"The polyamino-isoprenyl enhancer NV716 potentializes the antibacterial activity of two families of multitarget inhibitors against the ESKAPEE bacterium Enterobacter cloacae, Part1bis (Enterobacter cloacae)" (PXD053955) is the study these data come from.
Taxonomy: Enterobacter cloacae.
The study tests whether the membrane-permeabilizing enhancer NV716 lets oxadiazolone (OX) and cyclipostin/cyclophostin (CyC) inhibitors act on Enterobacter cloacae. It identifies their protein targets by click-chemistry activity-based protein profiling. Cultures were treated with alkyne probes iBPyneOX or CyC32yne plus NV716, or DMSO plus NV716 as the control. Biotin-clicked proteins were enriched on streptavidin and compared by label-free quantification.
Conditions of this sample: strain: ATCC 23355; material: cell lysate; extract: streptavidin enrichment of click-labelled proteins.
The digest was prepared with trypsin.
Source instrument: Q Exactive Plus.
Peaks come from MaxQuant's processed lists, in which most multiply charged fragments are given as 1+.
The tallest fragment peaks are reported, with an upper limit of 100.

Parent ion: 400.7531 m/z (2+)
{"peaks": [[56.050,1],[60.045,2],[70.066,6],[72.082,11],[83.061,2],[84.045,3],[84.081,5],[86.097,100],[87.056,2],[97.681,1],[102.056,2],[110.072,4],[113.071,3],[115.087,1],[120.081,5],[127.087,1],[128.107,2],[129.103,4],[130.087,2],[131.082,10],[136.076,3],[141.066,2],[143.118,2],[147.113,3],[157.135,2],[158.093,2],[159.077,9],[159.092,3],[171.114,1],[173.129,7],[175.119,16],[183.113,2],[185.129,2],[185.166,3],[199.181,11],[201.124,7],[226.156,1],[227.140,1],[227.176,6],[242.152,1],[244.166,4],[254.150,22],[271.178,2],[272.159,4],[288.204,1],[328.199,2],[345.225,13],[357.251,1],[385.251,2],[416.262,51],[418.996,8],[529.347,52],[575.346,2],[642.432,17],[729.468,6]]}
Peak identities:
60.05 Imm-S
86.10 Imm-L/I
131.08 a2
141.07 b2-H2O
143.12 internal-GI-CO
157.14 internal-LA-CO
158.09 y1-NH3
159.08 b2
171.11 internal-GI
173.13 internal-SL-CO
175.12 y1
183.11 internal-SL-H2O
185.13 internal-LA
199.18 internal-LL-CO
201.12 internal-SL
227.18 internal-LL
242.15 internal-LAG
244.17 a3
254.15 b3-H2O
271.18 y2-NH3
272.16 b3
288.20 y2
328.20 y3-NH3
345.23 y3
416.26 y4
529.35 y5
642.43 y6
729.47 y7
Rank 1: ASLLAGIR [99%]
Chemical formula: C35H65N11O10; Theoretical neutral mass: 799.4916 Da; Protein: High frequency lysogenization protein HflD homolog (hflD, A0A4V1Q6A0); Position in protein: 169-176; Neutral mass: 799.492 Da; Residues the ladder does not order: none